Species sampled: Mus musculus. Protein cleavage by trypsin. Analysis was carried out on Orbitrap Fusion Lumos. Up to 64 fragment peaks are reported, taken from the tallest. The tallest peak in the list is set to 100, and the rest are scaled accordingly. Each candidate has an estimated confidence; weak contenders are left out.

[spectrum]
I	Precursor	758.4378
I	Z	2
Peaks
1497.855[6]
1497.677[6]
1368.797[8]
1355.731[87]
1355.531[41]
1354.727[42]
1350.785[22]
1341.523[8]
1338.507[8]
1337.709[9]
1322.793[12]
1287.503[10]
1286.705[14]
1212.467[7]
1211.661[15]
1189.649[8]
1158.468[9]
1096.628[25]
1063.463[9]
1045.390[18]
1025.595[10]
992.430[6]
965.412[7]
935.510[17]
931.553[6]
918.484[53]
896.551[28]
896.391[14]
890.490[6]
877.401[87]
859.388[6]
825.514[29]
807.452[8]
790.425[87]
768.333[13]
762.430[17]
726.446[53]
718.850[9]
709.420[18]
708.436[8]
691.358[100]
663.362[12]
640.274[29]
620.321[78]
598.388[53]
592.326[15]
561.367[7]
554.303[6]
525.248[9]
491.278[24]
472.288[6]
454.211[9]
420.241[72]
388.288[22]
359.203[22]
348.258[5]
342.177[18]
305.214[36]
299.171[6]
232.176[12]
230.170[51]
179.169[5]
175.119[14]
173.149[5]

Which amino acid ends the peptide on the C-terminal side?
The residue is phenylalanine (F).

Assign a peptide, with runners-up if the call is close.
[+304.2071]-DAEAVQK[+304.2071]F
Confidence: confident, 99%

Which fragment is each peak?
299.171 [internal AVQ], 305.214 [tag ion], 420.241 [b(1)], 491.278 [b(2)], 561.367 [internal QK[+304.2071]], 592.326 [a(3)], 598.388 [y(2)], 620.321 [b(3)], 663.362 [a(4)], 691.358 [b(4)], 708.436 [y(3)-H2O], 709.420 [y(3)-NH3], 726.446 [y(3)], 762.430 [a(5)], 790.425 [b(5)], 825.514 [y(4)], 890.490 [a(6)], 896.551 [y(5)], 918.484 [b(6)], 1025.595 [y(6)], 1096.628 [y(7)], 1322.793 [a(7)], 1350.785 [b(7)]

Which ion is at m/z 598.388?
The peak at m/z 598.388 comes from y(2), that is, the last 2 residues (KF), charge 1+.

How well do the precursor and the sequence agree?
Error +1.4 ppm vs. calculated m/z 758.4368.

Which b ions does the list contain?
b1, b2, b3, b4, b5, b6 and b7.